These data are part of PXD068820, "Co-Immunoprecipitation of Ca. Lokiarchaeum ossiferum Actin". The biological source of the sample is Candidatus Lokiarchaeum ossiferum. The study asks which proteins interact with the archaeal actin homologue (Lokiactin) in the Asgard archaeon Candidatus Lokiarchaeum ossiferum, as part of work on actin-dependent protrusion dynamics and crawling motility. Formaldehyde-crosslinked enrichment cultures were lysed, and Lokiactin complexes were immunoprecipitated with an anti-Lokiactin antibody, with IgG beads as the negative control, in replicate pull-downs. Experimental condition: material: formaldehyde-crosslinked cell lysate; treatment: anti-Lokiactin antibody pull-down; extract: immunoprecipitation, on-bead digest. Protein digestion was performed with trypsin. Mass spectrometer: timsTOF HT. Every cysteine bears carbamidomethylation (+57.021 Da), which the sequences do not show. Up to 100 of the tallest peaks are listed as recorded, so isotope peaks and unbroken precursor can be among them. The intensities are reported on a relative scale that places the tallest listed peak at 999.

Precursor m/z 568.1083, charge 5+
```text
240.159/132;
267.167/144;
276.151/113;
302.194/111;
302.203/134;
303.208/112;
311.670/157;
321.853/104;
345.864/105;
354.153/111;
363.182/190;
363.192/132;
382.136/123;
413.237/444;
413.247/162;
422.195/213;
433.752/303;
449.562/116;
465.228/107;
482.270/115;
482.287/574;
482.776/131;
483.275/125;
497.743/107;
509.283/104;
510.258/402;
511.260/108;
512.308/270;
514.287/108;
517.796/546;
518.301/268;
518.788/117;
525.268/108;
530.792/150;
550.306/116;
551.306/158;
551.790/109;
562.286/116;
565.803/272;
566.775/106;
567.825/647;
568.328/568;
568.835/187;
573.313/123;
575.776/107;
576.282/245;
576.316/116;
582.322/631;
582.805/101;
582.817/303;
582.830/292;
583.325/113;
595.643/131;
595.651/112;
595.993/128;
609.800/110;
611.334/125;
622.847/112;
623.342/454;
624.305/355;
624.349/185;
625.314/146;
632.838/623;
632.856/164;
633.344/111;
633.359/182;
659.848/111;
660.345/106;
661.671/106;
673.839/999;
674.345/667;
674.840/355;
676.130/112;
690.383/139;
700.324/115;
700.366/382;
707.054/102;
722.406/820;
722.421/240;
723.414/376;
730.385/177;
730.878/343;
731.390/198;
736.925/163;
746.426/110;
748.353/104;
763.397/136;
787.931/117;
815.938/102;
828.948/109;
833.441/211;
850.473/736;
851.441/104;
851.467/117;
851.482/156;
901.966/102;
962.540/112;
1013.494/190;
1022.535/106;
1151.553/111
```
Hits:
1) TDLRVDPSEHPVLLTEAPLNPRPNR | almost certain
Modifications: none | Chemical formula: C123H202N38O39 | Calculated mass: 2835.4991 Da | Mass error: +2.1 ppm | Organism: Candidatus Lokiarchaeum | Observed mass: 2835.505 Da | Stretches of unproven order: T1-D6, P7-E9, L19-R25
Peak identities: y7++ = 433.752; y8++ = 482.270; y8+++ = 321.853; y9++ = 517.796; y10++ = 582.322; y11++ = 632.838; b6 = 700.366; b9 = 1013.494; b10++ = 575.776; b11++ = 624.305; b12++ = 673.839; b12+++ = 449.562; b13++ = 730.385; b16++ = 901.966; y5-NH3++ = 311.670; y9-NH3++ = 509.283; y10-H2O++ = 573.313; y13-H2O++ = 736.925; b15-NH3++ = 828.948; y8++ 13C = 482.776; y8++ 13C2 = 483.275; y9++ 13C = 518.301; y11++ 13C = 633.344; b12++ 13C = 674.345; b12++ 13C2 = 674.840